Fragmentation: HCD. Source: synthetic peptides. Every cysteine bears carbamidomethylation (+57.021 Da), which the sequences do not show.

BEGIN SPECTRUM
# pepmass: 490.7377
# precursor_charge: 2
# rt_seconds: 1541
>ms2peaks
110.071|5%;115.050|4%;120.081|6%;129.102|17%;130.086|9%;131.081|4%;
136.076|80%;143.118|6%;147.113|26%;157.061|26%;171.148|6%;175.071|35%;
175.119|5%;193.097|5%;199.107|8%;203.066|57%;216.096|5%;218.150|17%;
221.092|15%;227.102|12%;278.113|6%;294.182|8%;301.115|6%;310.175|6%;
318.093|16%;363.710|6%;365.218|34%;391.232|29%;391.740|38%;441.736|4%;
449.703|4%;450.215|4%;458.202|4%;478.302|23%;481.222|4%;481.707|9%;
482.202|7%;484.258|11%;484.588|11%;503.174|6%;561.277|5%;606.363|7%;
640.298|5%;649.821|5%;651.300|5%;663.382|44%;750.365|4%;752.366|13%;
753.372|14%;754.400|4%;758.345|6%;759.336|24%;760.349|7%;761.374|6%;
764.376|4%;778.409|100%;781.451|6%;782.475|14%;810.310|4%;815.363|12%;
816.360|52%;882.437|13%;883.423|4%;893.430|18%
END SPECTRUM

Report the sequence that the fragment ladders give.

The uncharged mass of the precursor at m/z 490.7377 (2+) is 979.461 Da.

y ladder, starting at 19.018 for water plus a proton, read from the C-terminus:
y1 147.113: +128.095 = K
y2 218.150: +71.037 = A
y3 365.218: +147.068 = F
y4 478.302: +113.084 = L/I
y5 606.363: +128.061 = Q
y6 663.382: +57.019 = G
y7 778.409: +115.027 = D
y8 893.430: +115.021 = D
End of the y ladder to MH+: 87.04 = S

Take a proton (1.007) as the start and read the b series from the N-terminus:
b2 203.066: +202.059 = possibly A + M, or D + S
b3 318.093: +115.027 = D
b5 503.174: +185.081 = possibly A + N, or G + Q

The peptide comes out as SDDGQIFAK, calculated mass 979.461 Da. Telling L from I takes more than these masses.

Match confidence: 99%
Annotated peaks: y1+ +K = 147.113 | y2+ +A = 218.150 | y3+ +F = 365.218 | y4+ +I = 478.302 | y5+ +Q = 606.363 | y6+ +G = 663.382 | y7+ +D = 778.409 | y8+ +D = 893.430 | b2+ +SD = 203.066 | b3+ +D = 318.093 | b5+ +GQ = 503.174 | y1-H2O+ = 129.102 | y1-NH3+ = 130.086 | a2+ = 175.071 | int. DGQ = 301.115 | immonium F = 120.081